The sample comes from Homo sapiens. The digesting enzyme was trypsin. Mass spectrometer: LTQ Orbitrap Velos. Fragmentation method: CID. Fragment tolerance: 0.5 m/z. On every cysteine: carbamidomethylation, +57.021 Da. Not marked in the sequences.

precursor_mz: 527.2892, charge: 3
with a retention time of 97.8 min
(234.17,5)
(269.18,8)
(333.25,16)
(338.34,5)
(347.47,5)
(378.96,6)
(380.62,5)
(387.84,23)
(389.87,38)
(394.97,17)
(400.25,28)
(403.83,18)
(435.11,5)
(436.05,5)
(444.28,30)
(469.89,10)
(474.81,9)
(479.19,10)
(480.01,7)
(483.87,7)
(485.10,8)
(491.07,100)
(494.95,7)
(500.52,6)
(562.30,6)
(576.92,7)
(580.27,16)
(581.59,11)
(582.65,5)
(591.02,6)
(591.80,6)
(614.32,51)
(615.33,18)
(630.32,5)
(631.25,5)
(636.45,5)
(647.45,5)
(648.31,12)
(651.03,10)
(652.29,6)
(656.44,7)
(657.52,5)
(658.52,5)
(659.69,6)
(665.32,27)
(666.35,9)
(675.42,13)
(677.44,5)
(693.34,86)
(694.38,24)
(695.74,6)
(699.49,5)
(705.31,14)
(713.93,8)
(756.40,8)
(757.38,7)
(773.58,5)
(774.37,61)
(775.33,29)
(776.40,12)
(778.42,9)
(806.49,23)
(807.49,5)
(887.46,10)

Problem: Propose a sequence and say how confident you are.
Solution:
1) GLK(+8)DGTILCTLMNK(+8) (99%)

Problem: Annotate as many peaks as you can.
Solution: 693.34 (b(7)), 774.37 (y(6)), 614.32 (y(5)), 444.28 (y(7)++), 775.33 (y(6) M+1), 400.25 (y(3)), 694.38 (b(7) M+1), 387.84 (y(6)++), 806.49 (b(8)), 403.83 (b(8)++), 615.33 (y(5) M+1), 394.97 (b(8)-H2O++), 580.27 (b(6)), 705.31 (y(12)++), 675.42 (b(7)-H2O), 887.46 (y(7)), 479.19 (b(5)), 474.81 (b(9)-H2O++), 269.18 (y(2)), 756.40 (y(6)-H2O), 483.87 (b(9)++), 656.44 (b(12)++), 591.02 (b(11)++), 562.30 (b(6)-H2O), 807.49 (b(8) M+1)

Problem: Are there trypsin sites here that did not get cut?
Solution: No, none.

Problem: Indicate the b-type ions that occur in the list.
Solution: b5, b6, b7, b8, b9, b11 and b12.